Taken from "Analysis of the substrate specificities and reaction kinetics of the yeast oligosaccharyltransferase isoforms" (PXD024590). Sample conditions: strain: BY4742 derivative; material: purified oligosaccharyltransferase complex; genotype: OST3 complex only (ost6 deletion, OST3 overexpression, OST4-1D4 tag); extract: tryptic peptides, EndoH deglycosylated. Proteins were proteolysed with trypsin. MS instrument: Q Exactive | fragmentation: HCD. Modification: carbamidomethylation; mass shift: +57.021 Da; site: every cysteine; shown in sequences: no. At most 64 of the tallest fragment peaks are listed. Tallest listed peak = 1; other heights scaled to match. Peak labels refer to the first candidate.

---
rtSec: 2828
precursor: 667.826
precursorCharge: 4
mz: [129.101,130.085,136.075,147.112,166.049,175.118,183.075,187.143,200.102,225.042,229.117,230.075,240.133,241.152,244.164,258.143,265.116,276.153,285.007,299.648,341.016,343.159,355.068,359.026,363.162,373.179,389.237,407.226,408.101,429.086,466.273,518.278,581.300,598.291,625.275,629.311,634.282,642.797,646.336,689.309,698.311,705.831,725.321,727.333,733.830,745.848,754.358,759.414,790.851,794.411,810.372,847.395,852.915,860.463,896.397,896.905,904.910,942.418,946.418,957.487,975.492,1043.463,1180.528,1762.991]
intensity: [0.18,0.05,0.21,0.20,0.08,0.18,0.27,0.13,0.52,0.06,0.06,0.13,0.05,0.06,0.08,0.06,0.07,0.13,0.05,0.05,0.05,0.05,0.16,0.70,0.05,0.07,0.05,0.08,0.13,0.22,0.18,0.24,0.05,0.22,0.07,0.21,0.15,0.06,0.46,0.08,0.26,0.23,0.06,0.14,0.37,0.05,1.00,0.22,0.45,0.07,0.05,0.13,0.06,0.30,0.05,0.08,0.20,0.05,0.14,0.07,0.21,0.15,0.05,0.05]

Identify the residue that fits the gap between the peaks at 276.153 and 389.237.
Observed difference: 113.084. Matching residue: leucine or isoleucine (L/I). Residue mass: 113.084.

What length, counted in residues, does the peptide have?
Peptide length = 23 residues.

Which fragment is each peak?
{"147.11": "y(1)", "276.15": "y(2)", "389.24": "y(3)", "518.28": "y(4)", "646.34": "y(5)", "759.41": "y(6)", "860.46": "y(7)", "975.49": "y(8)", "373.18": "b(3)", "598.29": "b(5)", "299.65": "b(5)++", "727.33": "b(6)", "942.42": "b(8)", "1043.46": "b(9)", "1180.53": "b(10)", "634.28": "b(11)++", "698.31": "b(12)++", "733.83": "b(13)++", "790.85": "b(14)++", "847.40": "b(15)++", "904.91": "b(16)++", "129.10": "y(1)-H2O", "130.09": "y(1)-NH3", "258.14": "y(2)-H2O", "629.31": "y(5)-NH3", "957.49": "y(8)-H2O", "625.28": "b(11)-H2O++", "689.31": "b(12)-H2O++", "725.32": "b(13)-NH3++", "896.40": "b(16)-NH3++", "946.42": "b(17)-H2O++", "200.10": "QA internal", "229.12": "LD internal", "343.16": "NLD internal", "896.91": "b(16)-NH3++ iso1"}

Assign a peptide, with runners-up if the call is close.
DRTPQESQTHSQANLDTLQELEK
Posterior probability: 0.99

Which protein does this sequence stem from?
1-phosphatidylinositol 3-phosphate 5-kinase FAB1 (FAB1, P34756), residues 1961 to 1983.

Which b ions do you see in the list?
b3, b5, b6, b8, b9, b10, b11, b12, b13, b14, b15 and b16.